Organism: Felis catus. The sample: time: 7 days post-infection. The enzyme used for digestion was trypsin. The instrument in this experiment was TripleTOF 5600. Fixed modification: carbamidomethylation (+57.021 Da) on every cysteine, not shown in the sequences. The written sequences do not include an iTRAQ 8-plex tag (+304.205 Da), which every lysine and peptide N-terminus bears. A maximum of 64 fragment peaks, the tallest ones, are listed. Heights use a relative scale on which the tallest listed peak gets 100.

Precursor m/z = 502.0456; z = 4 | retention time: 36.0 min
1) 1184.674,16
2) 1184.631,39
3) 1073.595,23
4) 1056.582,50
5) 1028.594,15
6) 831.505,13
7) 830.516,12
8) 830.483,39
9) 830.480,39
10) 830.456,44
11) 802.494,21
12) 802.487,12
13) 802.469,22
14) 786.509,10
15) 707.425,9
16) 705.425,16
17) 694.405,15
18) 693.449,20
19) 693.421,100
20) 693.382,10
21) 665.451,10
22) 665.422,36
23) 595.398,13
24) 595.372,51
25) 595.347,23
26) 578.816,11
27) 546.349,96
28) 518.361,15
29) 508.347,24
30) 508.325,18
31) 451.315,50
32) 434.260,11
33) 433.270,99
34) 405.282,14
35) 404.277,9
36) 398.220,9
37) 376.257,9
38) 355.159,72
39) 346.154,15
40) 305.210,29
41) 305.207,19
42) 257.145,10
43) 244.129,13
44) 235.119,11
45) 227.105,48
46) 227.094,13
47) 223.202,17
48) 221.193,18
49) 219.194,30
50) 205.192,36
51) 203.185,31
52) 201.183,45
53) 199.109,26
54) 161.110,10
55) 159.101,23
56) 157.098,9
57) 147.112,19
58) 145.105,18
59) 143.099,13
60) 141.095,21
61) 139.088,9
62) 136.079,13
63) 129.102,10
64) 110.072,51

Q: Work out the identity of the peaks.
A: 451.315 -> y_1 +K; 508.347 -> y_2 +G; 595.372 -> y_3 +S; 433.270 -> b_1 +Q; 546.349 -> b_2 +L; 693.421 -> b_3 +F; 830.483 -> b_4 +H; 1056.582 -> b_6 +PE; 1184.631 -> b_7 +Q; 405.282 -> a_1; 518.361 -> a_2; 665.422 -> a_3; 802.487 -> a_4; 235.119 -> HP internal; 355.159 -> PEQ internal; 398.220 -> LFH internal; 110.072 -> imm H; 305.210 -> cleaved tag

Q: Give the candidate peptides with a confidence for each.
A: QLFHPEQLISGK
Confidence: confident, 99%

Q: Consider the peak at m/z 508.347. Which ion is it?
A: It is y_2 at m/z 508.347: the last 2 residues (GK), charge 1+.